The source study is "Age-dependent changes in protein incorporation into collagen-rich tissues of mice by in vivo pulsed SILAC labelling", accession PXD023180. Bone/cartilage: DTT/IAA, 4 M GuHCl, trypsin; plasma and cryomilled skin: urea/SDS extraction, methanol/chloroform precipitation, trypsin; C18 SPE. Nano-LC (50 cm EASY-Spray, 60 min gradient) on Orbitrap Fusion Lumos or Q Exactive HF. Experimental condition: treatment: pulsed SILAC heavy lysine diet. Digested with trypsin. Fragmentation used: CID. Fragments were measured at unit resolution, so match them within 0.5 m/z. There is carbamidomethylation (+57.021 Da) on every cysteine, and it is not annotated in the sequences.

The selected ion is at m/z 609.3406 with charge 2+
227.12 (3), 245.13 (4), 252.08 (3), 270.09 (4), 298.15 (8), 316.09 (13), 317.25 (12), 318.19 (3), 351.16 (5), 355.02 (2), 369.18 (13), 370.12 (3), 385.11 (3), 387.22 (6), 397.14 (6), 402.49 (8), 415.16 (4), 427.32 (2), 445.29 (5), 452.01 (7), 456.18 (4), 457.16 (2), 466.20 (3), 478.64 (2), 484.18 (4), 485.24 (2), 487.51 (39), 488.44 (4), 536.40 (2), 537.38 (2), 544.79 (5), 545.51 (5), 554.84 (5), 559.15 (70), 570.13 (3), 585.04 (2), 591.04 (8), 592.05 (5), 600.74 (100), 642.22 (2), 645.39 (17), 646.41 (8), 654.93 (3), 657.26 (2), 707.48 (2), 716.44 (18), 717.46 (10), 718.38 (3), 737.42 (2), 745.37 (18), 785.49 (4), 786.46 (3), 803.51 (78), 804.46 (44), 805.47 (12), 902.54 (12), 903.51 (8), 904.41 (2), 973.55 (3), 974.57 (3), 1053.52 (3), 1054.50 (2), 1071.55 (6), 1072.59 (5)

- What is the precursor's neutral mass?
  The neutral mass is 1216.667 Da, from (m/z − 1.00728) × 2.

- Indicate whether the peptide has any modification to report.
  Modifications to report: none.

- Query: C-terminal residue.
  Lysine (K).

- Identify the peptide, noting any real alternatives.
  1. EDAVSASLKGLK | confident, 99%

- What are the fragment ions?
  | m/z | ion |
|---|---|
| 227.12 | b2-H2O+ |
| 245.13 | b2+ |
| 298.15 | b3-H2O+ |
| 316.09 | b3+ |
| 387.22 | a4+ |
| 397.14 | b4-H2O+ |
| 402.49 | y8++ |
| 415.16 | b4+ |
| 427.32 | y4-H2O+ |
| 445.29 | y4+ |
| 484.18 | b5-H2O+ |
| 485.24 | b5-H2O+ M+1 |
| 487.51 | y10++ |
| 544.79 | y11++ |
| 600.74 | precursor-H2O++ |
| 642.22 | b7-H2O+ |
| 645.39 | y6+ |
| 646.41 | y6+ M+1 |
| 716.44 | y7+ |
| 717.46 | y7+ M+1 |
| 745.37 | a8+ |
| 785.49 | y8-H2O+ |
| 803.51 | y8+ |
| 804.46 | y8+ M+1 |
| 902.54 | y9+ |
| 903.51 | y9+ M+1 |
| 973.55 | y10+ |
| 1053.52 | b11-H2O+ |